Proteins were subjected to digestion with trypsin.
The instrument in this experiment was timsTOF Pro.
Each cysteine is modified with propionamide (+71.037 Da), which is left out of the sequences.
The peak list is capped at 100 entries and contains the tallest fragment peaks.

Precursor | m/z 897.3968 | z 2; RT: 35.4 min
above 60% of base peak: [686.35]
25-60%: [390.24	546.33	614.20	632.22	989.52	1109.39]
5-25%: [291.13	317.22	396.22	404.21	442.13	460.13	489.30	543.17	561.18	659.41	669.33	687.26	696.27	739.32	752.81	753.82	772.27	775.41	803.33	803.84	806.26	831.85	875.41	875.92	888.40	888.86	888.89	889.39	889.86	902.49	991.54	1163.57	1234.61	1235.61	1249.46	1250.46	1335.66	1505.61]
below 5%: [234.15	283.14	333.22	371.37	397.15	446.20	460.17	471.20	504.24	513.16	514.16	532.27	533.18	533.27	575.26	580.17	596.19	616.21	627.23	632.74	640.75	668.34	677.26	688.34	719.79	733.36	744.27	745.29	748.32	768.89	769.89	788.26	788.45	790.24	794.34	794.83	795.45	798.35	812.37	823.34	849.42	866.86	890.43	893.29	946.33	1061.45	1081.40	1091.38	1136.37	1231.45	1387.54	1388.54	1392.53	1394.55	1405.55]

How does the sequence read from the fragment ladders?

The precursor at m/z 897.3968, charge 2+, has a neutral mass of 1792.779 Da.

y ladder as read from the C-terminus, with water plus a proton (19.018) as the base:
y2 234.15: +215.13 = a gap consistent with K + S
y3 333.22: +99.07 = V
y4 390.24: +57.02 = G
y5 489.30: +99.06 = V
y6 546.33: +57.03 = G
y7 659.41: +113.08 = L/I
y8 788.45: +129.04 = E
y9 902.49: +114.04 = N
y10 989.52: +87.03 = S
y11 1163.57: +174.05 = C(+71.04)
y12 1234.61: +71.04 = A
y13 1335.66: +101.05 = T
Mass difference, last y ion to MH+: 458.13 = an unassigned stretch

What the steps support is [458.13]TACSNELGVGV[215.13]; they leave the rest open. Leu and Ile weigh the same, so both are written L.

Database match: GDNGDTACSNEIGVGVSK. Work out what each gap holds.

458.13 = GDNGD (calculated 458.140)
215.13 = SK (calculated 215.127)
Whole peptide: calculated 1792.790 Da, measured 1792.779.

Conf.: firm
Fragment matches:
234.15	y2 +SK
333.22	y3 +V
390.24	y4 +G
489.30	y5 +V
546.33	y6 +G
659.41	y7 +I
788.45	y8 +E
902.49	y9 +N
989.52	y10 +S
1163.57	y11 +C
1234.61	y12 +A
1335.66	y13 +T
668.34	y13++
442.13	b5-NH3
543.17	b6-NH3
614.20	b7-NH3
788.26	b8-NH3
1231.45	b12-NH3
1387.54	b14-NH3
888.40	precursor-H2O++
888.89	precursor-NH3++
889.39	precursor-NH3++ 13C
1235.61	y12 13C
1388.54	b14-NH3 13C